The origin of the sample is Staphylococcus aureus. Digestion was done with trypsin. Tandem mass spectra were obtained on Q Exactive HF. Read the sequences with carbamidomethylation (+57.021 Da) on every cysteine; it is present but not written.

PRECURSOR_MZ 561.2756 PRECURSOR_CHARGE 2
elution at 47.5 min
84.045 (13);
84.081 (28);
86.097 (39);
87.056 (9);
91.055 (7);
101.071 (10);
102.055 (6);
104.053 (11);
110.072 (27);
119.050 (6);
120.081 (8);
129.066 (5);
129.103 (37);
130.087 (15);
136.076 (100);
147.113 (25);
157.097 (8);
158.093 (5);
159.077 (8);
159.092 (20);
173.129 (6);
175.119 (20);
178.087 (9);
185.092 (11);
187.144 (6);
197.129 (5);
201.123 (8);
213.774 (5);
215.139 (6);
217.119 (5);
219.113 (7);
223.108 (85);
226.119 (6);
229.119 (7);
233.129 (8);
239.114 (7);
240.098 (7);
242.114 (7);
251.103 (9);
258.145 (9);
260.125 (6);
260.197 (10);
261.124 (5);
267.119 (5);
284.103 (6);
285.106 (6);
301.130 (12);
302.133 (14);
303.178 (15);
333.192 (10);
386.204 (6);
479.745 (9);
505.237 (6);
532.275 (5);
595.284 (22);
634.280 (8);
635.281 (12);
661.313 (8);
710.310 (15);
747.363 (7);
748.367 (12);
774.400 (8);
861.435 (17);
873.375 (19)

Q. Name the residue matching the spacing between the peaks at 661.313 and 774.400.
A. The gap is 113.087, which matches leucine or isoleucine (L/I), residue mass 113.084.

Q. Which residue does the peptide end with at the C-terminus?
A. K, lysine.

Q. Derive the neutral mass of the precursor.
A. Multiplying (m/z − 1.00728) by 2 gives a neutral mass of 1120.537 Da.

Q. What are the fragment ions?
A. {"147.113": "y1", "532.275": "y4", "661.313": "y5", "774.400": "y6", "861.435": "y7", "479.745": "y8++", "261.124": "b2", "129.103": "y1-H2O", "130.087": "y1-NH3", "258.145": "y2-NH3", "386.204": "y3-NH3", "233.129": "a2", "84.045": "E-H2O immonium", "84.081": "K-NH3 immonium", "86.097": "L/I immonium", "101.071": "Q immonium", "102.055": "E immonium", "136.076": "Y immonium"}

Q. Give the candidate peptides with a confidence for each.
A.
1. YPSLEEQQK, secure

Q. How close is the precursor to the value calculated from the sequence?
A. Since the calculated m/z is 561.2773, the error works out to -3.0 ppm.

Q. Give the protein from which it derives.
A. Restriction endonuclease S subunit (hsdS_1, A0A4P7P396), residues 166 to 174 (other genes whose proteins hold it: 5).